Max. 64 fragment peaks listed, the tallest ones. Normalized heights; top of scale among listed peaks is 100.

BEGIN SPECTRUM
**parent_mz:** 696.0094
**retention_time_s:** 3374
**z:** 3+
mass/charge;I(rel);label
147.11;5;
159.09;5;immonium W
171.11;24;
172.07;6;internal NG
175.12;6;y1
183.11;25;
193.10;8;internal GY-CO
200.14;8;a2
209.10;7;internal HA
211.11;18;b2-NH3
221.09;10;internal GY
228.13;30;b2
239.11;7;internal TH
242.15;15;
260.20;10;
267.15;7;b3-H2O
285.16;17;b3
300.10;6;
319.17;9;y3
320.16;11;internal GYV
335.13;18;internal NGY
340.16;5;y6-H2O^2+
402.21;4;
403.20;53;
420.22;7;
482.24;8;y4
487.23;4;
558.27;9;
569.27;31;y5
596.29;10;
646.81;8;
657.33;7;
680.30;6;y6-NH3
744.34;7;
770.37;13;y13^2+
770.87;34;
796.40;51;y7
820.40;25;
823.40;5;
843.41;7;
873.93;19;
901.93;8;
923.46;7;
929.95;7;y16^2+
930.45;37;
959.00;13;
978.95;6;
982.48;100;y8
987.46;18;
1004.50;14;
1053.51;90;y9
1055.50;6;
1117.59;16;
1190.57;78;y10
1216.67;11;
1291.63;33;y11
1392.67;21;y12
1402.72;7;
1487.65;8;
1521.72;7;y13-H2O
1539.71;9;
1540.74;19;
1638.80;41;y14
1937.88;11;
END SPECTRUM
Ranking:
- LNGYVFTTHAWVQSYGSR - 99%
Mods: none
Chemical formula: C96H136N26O27
Calculated monoisotopic mass: 2085.0068 Da
Mass error: -0.2 ppm
Intensity explained: 58%
Cleavages seen: 14 of 17
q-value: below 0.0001
Protein match: 5-methyltetrahydropteroyltriglutamate--homocysteine S-methyltransferase (SMACR_05345, A0A8S8ZWH3)
Location: 508-525
Observed mass: 2085.006 Da
Order taken from the database: L1-N2, V12-Q13, G16-S17

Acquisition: Biological source: Sordaria macrospora. Recorded for this sample: strain: R19027 (wild type); genotype: wild type; genome: PRJNA391581; material: mycelium; time: 7 days; medium: BMM liquid medium; method: trypsin digestion, pH 8. The proteins had been digested by trypsin.